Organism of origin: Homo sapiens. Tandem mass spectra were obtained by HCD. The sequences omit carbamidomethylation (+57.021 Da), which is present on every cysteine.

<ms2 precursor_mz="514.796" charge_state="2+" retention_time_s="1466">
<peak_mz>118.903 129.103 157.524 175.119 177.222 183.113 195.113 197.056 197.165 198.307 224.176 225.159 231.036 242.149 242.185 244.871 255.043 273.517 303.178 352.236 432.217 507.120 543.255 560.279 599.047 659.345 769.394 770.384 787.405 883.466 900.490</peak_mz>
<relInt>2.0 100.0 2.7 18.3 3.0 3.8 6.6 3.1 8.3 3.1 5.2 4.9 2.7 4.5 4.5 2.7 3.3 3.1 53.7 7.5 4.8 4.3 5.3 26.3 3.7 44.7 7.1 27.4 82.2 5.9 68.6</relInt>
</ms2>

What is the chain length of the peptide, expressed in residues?
8 residues long.

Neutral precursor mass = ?
With 1.00728 as the proton mass, (m/z − 1.00728) × 2 = 1027.577 Da.

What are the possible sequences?
1. KLQVQEQR [confident, 99%]

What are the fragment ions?
y_1 at 175.12; b_2-H2O at 224.18; b_2-NH3 at 225.16; LQ internal at 242.15; b_2 at 242.19; y_2 at 303.18; b_3-H2O at 352.24; y_3 at 432.22; y_4-NH3 at 543.26; y_4 at 560.28; y_5 at 659.35; y_6-H2O at 769.39; y_6-NH3 at 770.38; y_6 at 787.41; y_7-NH3 at 883.47; y_7 at 900.49

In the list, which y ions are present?
y1, y2, y3, y4, y5, y6 and y7.

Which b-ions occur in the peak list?
b2.

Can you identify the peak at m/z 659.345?
The ion y_5 accounts for m/z 659.345: the last 5 residues (VQEQR), charge 1+.

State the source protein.
Transmembrane protein 9B (TMEM9B, Q9NQ34), residues 180 to 187 (shared; other genes: 1).